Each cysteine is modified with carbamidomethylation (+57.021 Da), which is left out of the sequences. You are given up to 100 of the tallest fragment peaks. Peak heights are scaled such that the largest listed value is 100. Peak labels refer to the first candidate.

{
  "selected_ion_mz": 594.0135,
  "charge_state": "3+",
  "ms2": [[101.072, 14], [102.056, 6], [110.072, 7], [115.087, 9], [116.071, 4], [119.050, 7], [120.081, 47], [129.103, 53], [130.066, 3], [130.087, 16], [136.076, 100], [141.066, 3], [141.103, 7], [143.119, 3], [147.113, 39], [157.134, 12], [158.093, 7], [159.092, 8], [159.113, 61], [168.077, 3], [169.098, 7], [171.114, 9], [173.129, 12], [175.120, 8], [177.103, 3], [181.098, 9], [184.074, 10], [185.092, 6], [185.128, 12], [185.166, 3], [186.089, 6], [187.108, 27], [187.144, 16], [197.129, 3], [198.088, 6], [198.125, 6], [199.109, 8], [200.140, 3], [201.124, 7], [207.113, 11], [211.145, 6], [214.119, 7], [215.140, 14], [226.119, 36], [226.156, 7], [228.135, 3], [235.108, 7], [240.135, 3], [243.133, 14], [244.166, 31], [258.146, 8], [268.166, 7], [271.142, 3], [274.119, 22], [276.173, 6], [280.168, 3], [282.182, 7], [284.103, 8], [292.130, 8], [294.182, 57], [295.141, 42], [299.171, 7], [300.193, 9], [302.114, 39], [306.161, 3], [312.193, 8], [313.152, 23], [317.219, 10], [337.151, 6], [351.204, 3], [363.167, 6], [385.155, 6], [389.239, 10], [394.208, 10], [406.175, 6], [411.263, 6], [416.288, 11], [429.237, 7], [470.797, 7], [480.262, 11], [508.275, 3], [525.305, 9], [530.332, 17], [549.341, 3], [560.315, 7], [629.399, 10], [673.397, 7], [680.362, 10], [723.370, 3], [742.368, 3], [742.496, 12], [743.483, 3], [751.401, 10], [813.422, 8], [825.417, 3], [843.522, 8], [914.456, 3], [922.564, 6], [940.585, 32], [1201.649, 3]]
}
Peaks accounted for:
147.113  y1+
317.219  y3+
159.113  y3++
416.288  y4+
530.332  y5+
629.399  y6+
940.585  y9+
470.797  y9++
187.108  b2+
300.193  b3+
429.237  b4+
129.103  y1-H2O+
130.087  y1-NH3+
169.098  b2-H2O+
282.182  b3-H2O+
508.275  b5-H2O+
723.370  b7-H2O+
271.142  int NVG
294.182  int PTL-H2O
295.141  int PQS-H2O
312.193  int PTL
313.152  int PQS
411.263  int VPTL
525.305  int PTLVN
101.072  imm Q
102.056  imm E
ID: SVLEPQSVPTLVNVGLK - 0.99
Calculated mass: 1779.0142 Da | Precursor mass error: +2.5 ppm | Share of listed intensity explained: 40% | Cleavages seen: 9 of 16 | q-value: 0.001 | From protein: Thiamine thiazole synthase (NCU06110, Q1K6I4) | Residues: 4-20 | Taxon: Neurospora crassa | Neutral mass: 1779.019 Da

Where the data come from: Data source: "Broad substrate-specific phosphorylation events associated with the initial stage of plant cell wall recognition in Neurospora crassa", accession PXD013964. Taxon: Neurospora crassa. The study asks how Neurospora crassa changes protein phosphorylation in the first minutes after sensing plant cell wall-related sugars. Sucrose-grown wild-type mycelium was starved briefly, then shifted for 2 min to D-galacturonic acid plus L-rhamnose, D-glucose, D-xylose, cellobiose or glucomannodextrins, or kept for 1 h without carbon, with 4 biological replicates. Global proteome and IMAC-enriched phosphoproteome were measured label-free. Conditions of this sample: strain: FGSC 2489; genotype: wild type; medium: Vogel's salts, pre-grown on 2% sucrose; treatment: D-xylose; dose: 2 mM; time: 2 minute. Enzyme: trypsin. Instrument for these spectra: Q Exactive.